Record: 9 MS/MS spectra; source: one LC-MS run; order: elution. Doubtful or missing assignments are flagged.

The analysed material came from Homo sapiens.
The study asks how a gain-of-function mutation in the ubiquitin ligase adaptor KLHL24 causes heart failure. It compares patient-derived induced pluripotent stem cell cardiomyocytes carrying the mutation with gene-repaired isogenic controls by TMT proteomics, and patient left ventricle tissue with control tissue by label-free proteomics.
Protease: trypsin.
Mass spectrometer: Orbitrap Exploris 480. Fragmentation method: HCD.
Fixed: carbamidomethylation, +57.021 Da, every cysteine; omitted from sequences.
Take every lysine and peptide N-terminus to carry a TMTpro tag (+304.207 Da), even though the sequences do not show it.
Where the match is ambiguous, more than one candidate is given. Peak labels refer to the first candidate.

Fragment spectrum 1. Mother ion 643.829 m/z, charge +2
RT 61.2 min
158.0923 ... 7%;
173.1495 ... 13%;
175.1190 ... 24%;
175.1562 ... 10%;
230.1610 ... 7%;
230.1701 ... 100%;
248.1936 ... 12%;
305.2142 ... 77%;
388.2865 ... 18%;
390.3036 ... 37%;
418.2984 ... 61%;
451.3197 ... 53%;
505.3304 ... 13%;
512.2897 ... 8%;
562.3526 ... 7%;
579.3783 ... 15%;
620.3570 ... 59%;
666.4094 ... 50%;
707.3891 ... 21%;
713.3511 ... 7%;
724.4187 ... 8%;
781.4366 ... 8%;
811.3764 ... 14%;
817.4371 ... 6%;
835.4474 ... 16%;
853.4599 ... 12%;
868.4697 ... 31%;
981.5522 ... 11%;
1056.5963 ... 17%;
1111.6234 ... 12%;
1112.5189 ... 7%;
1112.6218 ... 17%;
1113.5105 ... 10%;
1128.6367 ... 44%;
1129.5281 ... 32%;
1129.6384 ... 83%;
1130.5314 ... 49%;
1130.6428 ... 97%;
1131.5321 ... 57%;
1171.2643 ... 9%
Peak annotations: y1-NH3 158.0923, y1 175.1190, intact tag 305.2142, b5 811.3764, b8 1112.5189
Peptide matches:
  TCGMGISTR | 90%
Protein match: CCN family member 2 (CCN2, P29279)
Neutral mass: 1285.643 Da
Order taken from the database: T1-G5, I6-T8

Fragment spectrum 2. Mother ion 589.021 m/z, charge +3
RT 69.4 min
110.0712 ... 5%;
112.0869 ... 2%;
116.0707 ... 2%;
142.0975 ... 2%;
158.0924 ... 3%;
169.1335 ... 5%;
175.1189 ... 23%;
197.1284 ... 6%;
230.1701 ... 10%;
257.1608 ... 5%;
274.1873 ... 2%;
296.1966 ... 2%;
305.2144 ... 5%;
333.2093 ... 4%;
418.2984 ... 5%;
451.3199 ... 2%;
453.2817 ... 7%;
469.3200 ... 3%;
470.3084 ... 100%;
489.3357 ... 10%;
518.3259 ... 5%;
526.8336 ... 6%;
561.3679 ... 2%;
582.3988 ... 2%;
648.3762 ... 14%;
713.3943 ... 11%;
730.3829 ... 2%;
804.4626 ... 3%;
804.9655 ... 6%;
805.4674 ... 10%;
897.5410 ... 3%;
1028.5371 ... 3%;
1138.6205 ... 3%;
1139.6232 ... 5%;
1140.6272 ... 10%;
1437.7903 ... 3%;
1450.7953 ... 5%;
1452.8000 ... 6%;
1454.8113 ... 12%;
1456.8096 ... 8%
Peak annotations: Imm-R-NH3 112.0869, y1-NH3 158.0924, internal-PV-CO 169.1335, y1 175.1189, internal-PV 197.1284, y2-NH3 257.1608, y2 274.1873, internal-PVV 296.1966, intact tag 305.2144, y4-NH3 453.2817, b3++ 469.3200, y4 470.3084, b4++ 526.8336, b6++ 648.3762, y6 713.3943, y9 1028.5371
Peptide matches:
  KSLDQDPVVR | 99%
Protein match: Heat shock protein 105 kDa (HSPH1, Q92598)
Neutral mass: 1764.041 Da
Order taken from the database: S2-L3, Q5-D6, P7-V8

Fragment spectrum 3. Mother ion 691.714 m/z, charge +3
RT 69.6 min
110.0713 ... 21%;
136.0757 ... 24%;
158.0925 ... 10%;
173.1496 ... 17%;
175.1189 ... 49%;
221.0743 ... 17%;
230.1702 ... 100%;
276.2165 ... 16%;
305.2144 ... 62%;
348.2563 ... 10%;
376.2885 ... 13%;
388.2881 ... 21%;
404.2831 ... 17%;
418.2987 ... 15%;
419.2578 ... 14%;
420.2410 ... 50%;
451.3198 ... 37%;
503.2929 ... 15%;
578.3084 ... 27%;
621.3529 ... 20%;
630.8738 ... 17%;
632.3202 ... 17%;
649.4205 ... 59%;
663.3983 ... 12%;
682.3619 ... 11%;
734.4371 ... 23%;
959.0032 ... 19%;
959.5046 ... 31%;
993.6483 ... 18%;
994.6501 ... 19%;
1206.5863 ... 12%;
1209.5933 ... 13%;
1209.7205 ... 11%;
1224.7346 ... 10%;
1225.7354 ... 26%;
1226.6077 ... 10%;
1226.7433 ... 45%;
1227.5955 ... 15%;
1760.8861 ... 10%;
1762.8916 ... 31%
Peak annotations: y1-NH3 158.0925, y1 175.1189, intact tag 305.2144, a1 376.2885, b1 404.2831, y4 503.2929
Peptide matches:
  VSGNKSEMESLQR | 90%
Protein match: Rho GTPase-activating protein 35 (ARHGAP35, Q9NRY4)
Neutral mass: 2072.120 Da
Order taken from the database: S2-E9, S10-Q12

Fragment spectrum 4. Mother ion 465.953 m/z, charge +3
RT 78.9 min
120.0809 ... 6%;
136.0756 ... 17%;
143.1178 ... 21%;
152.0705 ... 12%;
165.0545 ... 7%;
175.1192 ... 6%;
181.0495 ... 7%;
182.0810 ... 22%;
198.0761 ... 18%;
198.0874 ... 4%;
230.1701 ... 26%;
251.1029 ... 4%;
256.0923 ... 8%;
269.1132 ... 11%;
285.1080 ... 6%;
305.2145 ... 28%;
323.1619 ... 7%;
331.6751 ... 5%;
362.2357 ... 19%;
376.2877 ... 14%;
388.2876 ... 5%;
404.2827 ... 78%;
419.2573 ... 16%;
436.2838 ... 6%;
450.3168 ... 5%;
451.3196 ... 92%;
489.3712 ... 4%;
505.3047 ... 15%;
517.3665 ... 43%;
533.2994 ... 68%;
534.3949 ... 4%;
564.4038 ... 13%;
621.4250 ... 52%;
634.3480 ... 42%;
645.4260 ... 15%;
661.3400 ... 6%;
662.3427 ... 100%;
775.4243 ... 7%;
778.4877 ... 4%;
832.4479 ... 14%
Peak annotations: intact tag 305.2145, b1 362.2357, b2 419.2573, y1 451.3196, a3 505.3047, b3 533.2994, y2 564.4038, y3 621.4250, a4 634.3480, b4 662.3427, b5 775.4243, b6 832.4479
Peptide matches:
  GGNELGLK | 99%
Protein match: Leucine carboxyl methyltransferase 1 (LCMT1, Q9UIC8)
Neutral mass: 1394.837 Da
Order taken from the database: none

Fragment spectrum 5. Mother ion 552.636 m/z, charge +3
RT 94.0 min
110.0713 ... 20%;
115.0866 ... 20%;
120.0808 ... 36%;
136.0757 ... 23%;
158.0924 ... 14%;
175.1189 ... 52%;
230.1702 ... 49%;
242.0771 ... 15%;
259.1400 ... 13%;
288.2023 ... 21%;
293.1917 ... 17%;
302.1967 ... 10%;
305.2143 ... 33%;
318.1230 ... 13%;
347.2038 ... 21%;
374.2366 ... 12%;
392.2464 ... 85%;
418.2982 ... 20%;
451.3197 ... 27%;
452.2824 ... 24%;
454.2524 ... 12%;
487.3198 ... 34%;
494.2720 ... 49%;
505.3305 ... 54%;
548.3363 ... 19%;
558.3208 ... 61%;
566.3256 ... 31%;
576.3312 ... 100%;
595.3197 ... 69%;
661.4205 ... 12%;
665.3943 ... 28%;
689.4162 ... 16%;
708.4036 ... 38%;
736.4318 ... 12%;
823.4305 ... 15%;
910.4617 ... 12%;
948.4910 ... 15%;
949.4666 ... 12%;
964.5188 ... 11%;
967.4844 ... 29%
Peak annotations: Imm-F 120.0808, y1-NH3 158.0924, y1 175.1189, y2-NH3 259.1400, intact tag 305.2143, y3 347.2038, b1 392.2464, y4 494.2720, a3 548.3363, b3-H2O 558.3208, b3 576.3312, y5 595.3197, a4 661.4205, b4 689.4162, y6 708.4036, y7 823.4305, y8 910.4617, b7 948.4910, y9-H2O 949.4666, y9 967.4844
Peptide matches:
  SPSLGSDLTFATR | 99%
Protein match: Beta-2-syntrophin (SNTB2, Q13425)
Neutral mass: 1654.886 Da
Order taken from the database: P2-S3, A11-T12

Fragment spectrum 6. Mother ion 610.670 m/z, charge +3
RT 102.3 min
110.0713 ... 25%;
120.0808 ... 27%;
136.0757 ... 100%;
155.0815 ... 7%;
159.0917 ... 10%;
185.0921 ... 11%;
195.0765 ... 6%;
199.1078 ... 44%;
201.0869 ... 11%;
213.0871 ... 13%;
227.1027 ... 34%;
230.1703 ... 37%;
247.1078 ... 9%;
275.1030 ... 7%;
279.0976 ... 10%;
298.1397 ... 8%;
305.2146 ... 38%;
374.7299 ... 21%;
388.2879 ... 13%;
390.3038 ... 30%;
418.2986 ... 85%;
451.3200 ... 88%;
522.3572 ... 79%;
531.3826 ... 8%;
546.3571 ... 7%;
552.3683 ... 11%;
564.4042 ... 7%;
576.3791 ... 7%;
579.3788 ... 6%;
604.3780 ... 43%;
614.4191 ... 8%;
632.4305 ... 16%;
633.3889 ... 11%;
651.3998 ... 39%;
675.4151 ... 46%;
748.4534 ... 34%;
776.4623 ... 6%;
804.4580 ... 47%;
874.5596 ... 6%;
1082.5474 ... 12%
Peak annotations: Imm-Y 136.0757, Imm-W 159.0917, internal-DP-CO 185.0921, internal-PE-CO 199.1078, internal-AE 201.0869, internal-DP 213.0871, internal-PE 227.1027, internal-YD 279.0976, internal-PEA 298.1397, intact tag 305.2146, y4++ 374.7299, a1 390.3038, b1 418.2986, y1 451.3200, y2 522.3572, a2 576.3791, b2 604.3780, y3-H2O 633.3889, y3 651.3998, b3 675.4151, y4 748.4534, a4 776.4623, b4 804.4580, b6 1082.5474
Peptide matches:
  IWAEYDPEAK | 99%
Neutral mass: 1828.988 Da
Order taken from the database: Y5-D6

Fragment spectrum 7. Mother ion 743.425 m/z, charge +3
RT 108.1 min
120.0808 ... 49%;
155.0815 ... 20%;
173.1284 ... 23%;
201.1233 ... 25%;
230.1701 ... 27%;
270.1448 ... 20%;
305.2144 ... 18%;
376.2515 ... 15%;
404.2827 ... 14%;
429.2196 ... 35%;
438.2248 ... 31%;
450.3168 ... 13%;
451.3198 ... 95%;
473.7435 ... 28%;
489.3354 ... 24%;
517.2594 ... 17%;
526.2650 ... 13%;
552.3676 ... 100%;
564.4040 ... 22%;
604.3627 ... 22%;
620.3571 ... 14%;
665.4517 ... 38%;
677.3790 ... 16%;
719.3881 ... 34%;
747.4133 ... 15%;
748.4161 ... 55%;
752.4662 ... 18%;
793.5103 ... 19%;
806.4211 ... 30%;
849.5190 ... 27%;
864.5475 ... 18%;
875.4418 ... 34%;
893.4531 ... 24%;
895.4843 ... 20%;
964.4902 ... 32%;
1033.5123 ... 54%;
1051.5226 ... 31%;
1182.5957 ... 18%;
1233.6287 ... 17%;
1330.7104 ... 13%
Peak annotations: internal-SI-CO 173.1284, internal-SI 201.1233, intact tag 305.2144, b1 376.2515, y1 451.3198, b2 489.3354, y2 552.3676, b3 604.3627, y3 665.4517, b4 719.3881, y4 793.5103, b5 806.4211, y5 864.5475, b6-H2O 875.4418, b6 893.4531, b7 964.4902, b8-H2O 1033.5123, b8 1051.5226, b10-H2O 1233.6287
Peptide matches:
  AIDDSSASISLAQLTK | 99%
Protein match: E3 ubiquitin-protein ligase RBBP6 (RBBP6, Q7Z6E9)
Neutral mass: 2227.253 Da
Order taken from the database: I9-L11

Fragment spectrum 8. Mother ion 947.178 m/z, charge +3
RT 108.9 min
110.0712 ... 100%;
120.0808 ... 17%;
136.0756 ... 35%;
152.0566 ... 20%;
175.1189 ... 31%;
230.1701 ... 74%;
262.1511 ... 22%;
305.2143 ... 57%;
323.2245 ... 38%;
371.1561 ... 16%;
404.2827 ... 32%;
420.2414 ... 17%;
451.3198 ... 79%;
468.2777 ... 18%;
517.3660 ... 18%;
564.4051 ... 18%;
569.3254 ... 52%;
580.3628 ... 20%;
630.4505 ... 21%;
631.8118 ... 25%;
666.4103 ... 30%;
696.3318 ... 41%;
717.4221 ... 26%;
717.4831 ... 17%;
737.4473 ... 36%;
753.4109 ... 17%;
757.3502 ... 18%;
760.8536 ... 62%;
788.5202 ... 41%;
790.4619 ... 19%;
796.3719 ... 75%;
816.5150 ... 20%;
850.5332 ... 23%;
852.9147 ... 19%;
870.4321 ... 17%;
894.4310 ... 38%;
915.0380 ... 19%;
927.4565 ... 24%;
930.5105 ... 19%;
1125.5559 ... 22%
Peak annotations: Imm-H 110.0712, Imm-Y 136.0756, intact tag 305.2143, y1 451.3198, a2 569.3254, b8++ 631.8118, y3 666.4103, b9++ 696.3318, y4 737.4473, b3 757.3502, b10++ 760.8536, b11++ 796.3719, y5 850.5332, b12++ 852.9147, b4 870.4321, b13-H2O++ 894.4310, b5 927.4565, b7 1125.5559
Peptide matches:
  EYCLGPTHEEAITALIASQK | 98%
Protein match: Probable proline--tRNA ligase, mitochondrial (PARS2, Q7L3T8)
Neutral mass: 2838.512 Da
Order taken from the database: E1-C3, P6-T7, T13-L15, S18-Q19

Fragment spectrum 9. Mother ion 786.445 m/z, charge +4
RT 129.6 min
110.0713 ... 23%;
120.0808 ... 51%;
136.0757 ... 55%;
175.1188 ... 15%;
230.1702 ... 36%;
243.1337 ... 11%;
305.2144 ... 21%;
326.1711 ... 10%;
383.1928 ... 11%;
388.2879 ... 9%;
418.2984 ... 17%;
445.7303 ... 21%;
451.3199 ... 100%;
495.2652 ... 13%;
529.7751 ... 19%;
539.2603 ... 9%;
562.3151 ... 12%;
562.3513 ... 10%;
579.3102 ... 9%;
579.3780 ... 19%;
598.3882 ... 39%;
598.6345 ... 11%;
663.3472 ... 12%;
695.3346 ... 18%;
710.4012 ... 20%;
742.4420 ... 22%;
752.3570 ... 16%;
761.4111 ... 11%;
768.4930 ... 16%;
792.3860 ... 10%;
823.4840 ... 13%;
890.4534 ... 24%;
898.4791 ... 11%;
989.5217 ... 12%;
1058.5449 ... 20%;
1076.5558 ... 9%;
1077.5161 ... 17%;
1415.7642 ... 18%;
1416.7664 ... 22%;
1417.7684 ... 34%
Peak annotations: Imm-H 110.0713, intact tag 305.2144, y1 451.3199, b13++ 898.4791, b10 1417.7684
Peptide matches:
  VLQQEAEIDSIHQLVVGATENIK | 60%
  EQVSKMASVRQHLEETTQK selected as M+1 | 15%
Neutral mass: 3141.751 Da
Likely also present: LNDNEVSVLEATGIFK, 3+, precursor 786.45. Ions: y2 598.3882, b4 761.4111, y4 768.4930, b5 890.4534, b6 989.5217, b7 1076.5558